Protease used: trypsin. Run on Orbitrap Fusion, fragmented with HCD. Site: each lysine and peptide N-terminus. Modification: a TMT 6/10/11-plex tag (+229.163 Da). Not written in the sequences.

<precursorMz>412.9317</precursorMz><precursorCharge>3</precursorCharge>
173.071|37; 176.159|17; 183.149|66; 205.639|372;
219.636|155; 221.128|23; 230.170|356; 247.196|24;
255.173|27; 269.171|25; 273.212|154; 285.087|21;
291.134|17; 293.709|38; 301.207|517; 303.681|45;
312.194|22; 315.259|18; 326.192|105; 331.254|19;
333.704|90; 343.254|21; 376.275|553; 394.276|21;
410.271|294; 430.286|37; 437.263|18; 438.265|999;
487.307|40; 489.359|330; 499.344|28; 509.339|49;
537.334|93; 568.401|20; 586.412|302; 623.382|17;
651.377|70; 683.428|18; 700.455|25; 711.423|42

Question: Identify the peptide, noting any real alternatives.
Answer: AHVNPLK
Match confidence: 99%
Alternatives: none

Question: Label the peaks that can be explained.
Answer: b2 (438.265) | y1 (376.275) | b1 (301.207) | cleaved tag (230.170) | y2 (489.359) | y3 (586.412) | a2 (410.271) | b2^2 (219.636) | a1 (273.212) | b4^2 (326.192) | b3 (537.334) | b4 (651.377) | a3 (509.339) | y3^2 (293.709) | y4 (700.455) | b3^2 (269.171) | y3-H2O (568.401) | y4-NH3 (683.428) | a4 (623.382)

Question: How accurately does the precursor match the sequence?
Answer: With a calculated m/z of 412.9325, the error comes to -1.9 ppm.

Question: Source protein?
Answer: Amidophosphoribosyltransferase (Prat2, Q967S0), residues 519 to 525.

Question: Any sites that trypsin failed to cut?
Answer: Zero.

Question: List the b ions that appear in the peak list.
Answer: b1, b2, b3 and b4.